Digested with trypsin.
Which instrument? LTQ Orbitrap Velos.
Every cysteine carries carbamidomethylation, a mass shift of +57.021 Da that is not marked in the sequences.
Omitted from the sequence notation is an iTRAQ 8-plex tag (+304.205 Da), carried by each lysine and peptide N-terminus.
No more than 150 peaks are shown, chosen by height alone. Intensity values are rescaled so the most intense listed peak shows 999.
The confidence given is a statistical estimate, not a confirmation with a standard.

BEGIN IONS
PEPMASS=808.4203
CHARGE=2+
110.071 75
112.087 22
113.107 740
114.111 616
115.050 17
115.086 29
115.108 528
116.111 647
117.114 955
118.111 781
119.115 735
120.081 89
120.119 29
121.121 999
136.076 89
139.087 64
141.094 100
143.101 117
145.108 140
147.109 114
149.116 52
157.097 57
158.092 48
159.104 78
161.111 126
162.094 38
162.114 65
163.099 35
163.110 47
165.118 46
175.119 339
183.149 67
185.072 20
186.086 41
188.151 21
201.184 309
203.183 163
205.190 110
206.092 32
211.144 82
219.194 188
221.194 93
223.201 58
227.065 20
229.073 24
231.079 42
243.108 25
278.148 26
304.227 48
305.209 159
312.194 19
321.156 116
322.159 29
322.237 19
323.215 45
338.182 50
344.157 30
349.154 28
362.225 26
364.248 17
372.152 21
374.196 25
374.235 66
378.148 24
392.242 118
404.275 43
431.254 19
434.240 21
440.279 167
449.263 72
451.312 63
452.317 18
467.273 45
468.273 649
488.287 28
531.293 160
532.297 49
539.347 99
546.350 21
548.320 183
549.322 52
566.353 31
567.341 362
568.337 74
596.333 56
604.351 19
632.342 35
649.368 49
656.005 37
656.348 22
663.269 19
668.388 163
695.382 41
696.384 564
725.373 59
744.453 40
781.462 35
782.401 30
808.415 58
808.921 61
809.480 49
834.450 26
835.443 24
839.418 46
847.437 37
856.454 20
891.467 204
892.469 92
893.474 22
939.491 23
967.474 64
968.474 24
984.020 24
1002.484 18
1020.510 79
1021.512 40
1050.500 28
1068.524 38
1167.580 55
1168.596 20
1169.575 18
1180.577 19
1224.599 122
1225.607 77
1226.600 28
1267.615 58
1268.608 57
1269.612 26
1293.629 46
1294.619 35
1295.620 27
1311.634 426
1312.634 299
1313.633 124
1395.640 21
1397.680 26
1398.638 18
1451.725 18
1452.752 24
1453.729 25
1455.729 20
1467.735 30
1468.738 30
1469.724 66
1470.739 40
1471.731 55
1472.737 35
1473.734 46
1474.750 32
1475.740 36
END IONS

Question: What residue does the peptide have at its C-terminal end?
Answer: Arginine, R.

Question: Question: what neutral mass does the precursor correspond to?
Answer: 1614.826 Da, obtained as 2 × (m/z − 1.00728).

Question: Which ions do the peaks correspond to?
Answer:
112.087  imm(R-NH3)
113.107  reporter ion
114.111  reporter ion
115.108  reporter ion
116.111  reporter ion
117.114  reporter ion
118.111  reporter ion
119.115  reporter ion
120.119  reporter ion
121.121  reporter ion
136.076  imm(Y)
158.092  y1-NH3
175.119  y1
243.108  internal GGQ
312.194  internal TPL
321.156  y2-NH3
322.159  y2-NH3 iso1
338.182  y2
344.157  internal GGQT
364.248  a1
372.152  internal EGGQ
392.242  b1
431.254  b2-H2O
434.240  y3-NH3
449.263  b2
531.293  y4-NH3
532.297  y4-NH3 iso1
548.320  y4
549.322  y4 iso1
568.337  a3
596.333  b3
632.342  y5-NH3
649.368  y5
725.373  b4
782.401  b5
834.450  y7
839.418  b6
891.467  y8
892.469  y8 iso1
893.474  y8 iso2
967.474  b7
968.474  b7 iso1
1020.510  y9
1021.512  y9 iso1
1068.524  b8
1167.580  y10
1224.599  y11
1225.607  y11 iso1
1226.600  y11 iso2

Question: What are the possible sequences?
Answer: SGFEGGQTPLYR (0.99)

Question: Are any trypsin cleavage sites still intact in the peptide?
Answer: It has none.

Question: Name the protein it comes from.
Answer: Large ribosomal subunit protein uL15/eL18 domain-containing protein (PTTT1_LOCUS48190, A0A8J9X6P0), residues 50 to 61.

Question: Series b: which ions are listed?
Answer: b1, b2, b3, b4, b5, b6, b7 and b8.

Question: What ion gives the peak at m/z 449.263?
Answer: Peak at m/z 449.263, assigned b2: the first 2 residues (SG), charge 1+.